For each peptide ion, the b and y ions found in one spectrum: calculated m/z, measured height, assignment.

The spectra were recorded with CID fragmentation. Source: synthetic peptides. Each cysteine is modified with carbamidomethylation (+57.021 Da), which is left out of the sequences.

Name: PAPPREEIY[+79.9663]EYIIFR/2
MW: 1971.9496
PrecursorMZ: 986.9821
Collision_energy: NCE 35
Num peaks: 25
435.271 20 y3
519.304 10 b5
548.355 10 y4
631.776 20 b10²⁺
648.346 20 b6
711.419 60 y5
713.308 30 b11²⁺
727.834 20 y10²⁺
769.850 20 b12²⁺
777.389 30 b7
805.884 30 y11²⁺
826.392 10 b13²⁺
840.461 30 y6
854.411 280 y12²⁺
890.473 40 b8
899.926 30 b14²⁺
902.937 999 y13²⁺
938.456 500 y14²⁺
1083.491 20 y7
1196.575 40 y8
1262.545 50 b10
1454.660 20 y10
1538.693 50 b12
1651.777 30 b13
1798.845 20 b14

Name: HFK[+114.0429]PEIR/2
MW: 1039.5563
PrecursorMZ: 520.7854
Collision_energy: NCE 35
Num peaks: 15
175.119 110 y1
257.653 40 y4²⁺
285.135 440 b2
288.203 999 y2
378.722 30 y5²⁺
417.246 40 y3
433.730 50 b6²⁺
452.256 380 y6²⁺
514.298 679 y4
527.273 100 b3
624.325 30 b4
753.368 649 b5
756.436 759 y5
866.452 80 b6
903.505 300 y6

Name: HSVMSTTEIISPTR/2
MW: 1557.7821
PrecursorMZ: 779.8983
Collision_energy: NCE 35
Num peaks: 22
225.098 95 b2
276.167 190 y2
324.167 143 b3
373.219 143 y3
455.207 190 b4
460.251 666 y4
542.239 95 b5
573.336 285 y5
643.287 48 b6
686.420 333 y6
744.334 95 b7
815.462 238 y7
873.377 190 b8
916.510 333 y8
986.461 238 b9
1017.557 380 y9
1099.545 619 b10
1104.589 809 y10
1186.577 190 b11
1235.630 951 y11
1334.698 999 y12
1421.730 476 y13

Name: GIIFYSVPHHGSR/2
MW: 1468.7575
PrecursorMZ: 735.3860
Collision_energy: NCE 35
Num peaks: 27
262.151 30 y2
284.197 40 b3
319.172 50 y3
345.675 10 y6²⁺
431.265 30 b4
438.725 20 y8²⁺
456.231 110 y4
507.774 10 b9²⁺
520.257 40 y9²⁺
593.290 160 y5
594.329 120 b5
604.814 30 b11²⁺
648.330 20 b12²⁺
650.333 140 y11²⁺
681.361 40 b6
690.343 999 y6
706.875 180 y12²⁺
780.429 30 b7
789.411 120 y7
876.443 290 y8
877.482 100 b8
1014.541 50 b9
1039.507 180 y9
1151.600 70 b10
1186.575 90 y10
1208.621 20 b11
1295.653 10 b12

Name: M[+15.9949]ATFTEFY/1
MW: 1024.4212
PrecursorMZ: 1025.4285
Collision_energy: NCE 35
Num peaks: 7
467.196 75 b4
559.240 38 y4
568.244 113 b5
697.286 471 b6
706.308 94 y5
807.356 207 y6
844.355 999 b7

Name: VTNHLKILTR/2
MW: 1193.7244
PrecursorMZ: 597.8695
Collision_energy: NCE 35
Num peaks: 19
175.119 107 y1
276.167 107 y2
389.251 250 y3
440.790 428 y7²⁺
452.225 250 b4
460.290 71 b8²⁺
497.811 606 y8²⁺
502.335 428 y4
510.814 285 b9²⁺
548.335 535 y9²⁺
565.309 999 b5
630.430 678 y5
693.404 71 b6
743.514 535 y6
806.488 107 b7
880.573 214 y7
919.572 107 b8
994.616 143 y8
1020.620 107 b9

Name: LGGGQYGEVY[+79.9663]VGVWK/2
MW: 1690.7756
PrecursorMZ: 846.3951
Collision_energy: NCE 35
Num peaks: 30
285.156 10 b4
333.192 200 y2
413.214 100 b5
432.261 40 y3
465.728 60 y7²⁺
489.282 290 y4
530.249 40 y8²⁺
558.760 40 y9²⁺
576.278 250 b6
588.350 270 y5
633.299 100 b7
640.292 80 y10²⁺
704.321 80 y11²⁺
732.832 140 y12²⁺
761.342 250 y13²⁺
762.342 240 b8
789.853 220 y14²⁺
831.380 719 y6
861.410 120 b9
930.448 460 y7
1059.491 100 y8
1104.440 190 b10
1116.513 999 y9
1203.508 240 b11
1260.530 70 b12
1279.576 500 y10
1359.598 320 b13
1407.634 30 y11
1464.656 40 y12
1545.677 120 b14

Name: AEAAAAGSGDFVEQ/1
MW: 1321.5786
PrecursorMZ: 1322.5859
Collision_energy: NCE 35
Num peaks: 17
414.198 20 b5
485.235 30 b6
522.256 30 y4
542.257 30 b7
629.289 60 b8
686.310 30 b9
694.304 80 y6
781.336 110 y7
801.337 180 b10
838.358 539 y8
909.395 430 y9
948.406 350 b11
980.432 330 y10
1047.474 999 b12
1051.469 150 y11
1122.506 210 y12
1176.517 959 b13

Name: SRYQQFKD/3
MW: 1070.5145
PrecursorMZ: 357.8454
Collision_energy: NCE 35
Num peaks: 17
134.045 77 y1
205.108 31 y3²⁺
244.140 384 b2
262.140 184 y2
268.135 461 b4²⁺
269.137 138 y4²⁺
332.164 722 b5²⁺
333.166 92 y5²⁺
407.204 138 b3
409.208 999 y3
414.698 461 y6²⁺
469.746 77 b7²⁺
492.749 15 y7²⁺
535.262 200 b4
537.267 507 y4
663.321 46 b5
810.389 31 b6

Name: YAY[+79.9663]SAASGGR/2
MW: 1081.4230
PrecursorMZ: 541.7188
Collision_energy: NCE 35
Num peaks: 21
175.119 100 y1
224.119 10 y5²⁺
232.140 50 y2
235.108 240 b2
289.162 230 y3
303.154 60 y7²⁺
376.194 500 y4
424.669 30 y8²⁺
447.231 599 y5
460.187 310 y9²⁺
478.137 529 b3
518.268 609 y6
565.169 240 b4
605.300 509 y7
636.207 180 b5
707.244 200 b6
794.276 130 b7
848.330 999 y8
851.297 70 b8
908.319 50 b9
919.367 250 y9

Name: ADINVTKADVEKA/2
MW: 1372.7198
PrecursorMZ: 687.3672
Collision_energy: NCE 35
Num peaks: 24
218.150 40 y2
300.155 20 b3
347.193 30 y3
414.198 70 b4
446.261 120 y4
480.772 20 y9²⁺
513.267 130 b5
514.275 20 b10²⁺
537.793 150 y10²⁺
561.288 60 y5
594.335 999 y11²⁺
614.314 60 b6
632.325 150 y6
642.843 30 b12²⁺
651.849 190 y12²⁺
742.409 40 b7
760.420 120 y7
813.446 50 b8
861.468 490 y8
928.473 210 b9
960.536 130 y9
1027.542 120 b10
1074.579 100 y10
1156.584 270 b11

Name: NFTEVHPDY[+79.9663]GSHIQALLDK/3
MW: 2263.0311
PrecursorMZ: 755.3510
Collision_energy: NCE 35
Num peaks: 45
244.658 30 y4²⁺
262.140 110 y2
363.166 30 b3
364.672 10 b6²⁺
375.224 60 y3
400.747 10 y7²⁺
413.198 20 b7²⁺
469.277 50 y8²⁺
470.712 20 b8²⁺
488.308 40 y4
492.209 40 b4
512.793 40 y9²⁺
541.304 20 y10²⁺
559.345 70 y5
591.277 60 b5
592.226 30 b9²⁺
620.737 50 b10²⁺
662.818 260 y11²⁺
664.253 50 b11²⁺
687.404 120 y6
720.332 130 y12²⁺
728.336 290 b6
732.783 100 b12²⁺
768.858 360 y13²⁺
789.325 90 b13²⁺
800.488 110 y7
825.389 20 b7
837.388 430 y14²⁺
853.354 60 b14²⁺
886.922 190 y15²⁺
888.872 150 b15²⁺
937.547 40 y8
940.416 100 b8
945.415 110 b16²⁺
951.443 180 y16²⁺
1001.957 999 b17²⁺
1024.579 20 y9
1059.470 200 b18²⁺
1075.501 40 y18²⁺
1081.600 30 y10
1183.446 10 b9
1240.467 20 b10
1324.630 20 y11
1439.657 20 y12
1536.709 50 y13

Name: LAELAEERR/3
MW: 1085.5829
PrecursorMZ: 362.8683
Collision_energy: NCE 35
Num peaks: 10
175.119 10 y1
185.128 90 b2
230.635 40 y3²⁺
295.156 10 y4²⁺
314.171 20 b3
331.220 60 y2
387.217 100 y6²⁺
451.738 999 y7²⁺
456.743 10 b8²⁺
487.257 360 y8²⁺